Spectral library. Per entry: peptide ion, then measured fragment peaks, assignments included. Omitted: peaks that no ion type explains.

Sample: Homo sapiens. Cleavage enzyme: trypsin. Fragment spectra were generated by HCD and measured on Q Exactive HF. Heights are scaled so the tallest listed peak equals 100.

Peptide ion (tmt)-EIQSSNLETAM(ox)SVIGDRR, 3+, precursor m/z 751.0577
112.087	9	R-NH3 immonium
166.114	52	y2²⁺
175.119	49	y1
230.170	100	whole tag
313.210	8	y2-H2O
314.193	14	y2-NH3
331.219	35	y2
359.212	33	b1
472.297	26	b2
486.242	10	y4-NH3
600.356	33	b3
687.387	19	b4
729.724	12	precursor-CH4SO³⁺
756.408	11	b5-H2O
774.419	16	b5
888.462	56	b6
1001.547	11	b7
1130.590	9	b8
Reliability: 0.99

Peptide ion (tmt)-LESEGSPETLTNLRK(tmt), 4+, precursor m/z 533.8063
199.108	39	PE-CO internal
227.103	28	PE internal
230.170	100	whole tag
315.259	19	a1
328.150	12	PET internal
343.254	37	b1
376.276	51	y1
430.780	17	y5²⁺
444.302	15	a2
472.297	74	b2
487.322	18	y6²⁺
515.351	13	y2-NH3
531.334	12	a3
537.846	83	y7²⁺
541.318	33	b3-H2O
559.329	48	b3
593.362	24	y8-H2O²⁺
602.367	70	y8²⁺
628.435	9	y3-NH3
650.893	55	y9²⁺
660.377	28	a4
688.372	50	b4
742.477	12	y4-NH3
745.393	68	b5
804.430	29	a6
814.415	10	b6-H2O
832.425	19	b6
843.525	15	y5-NH3
Reliability: 0.99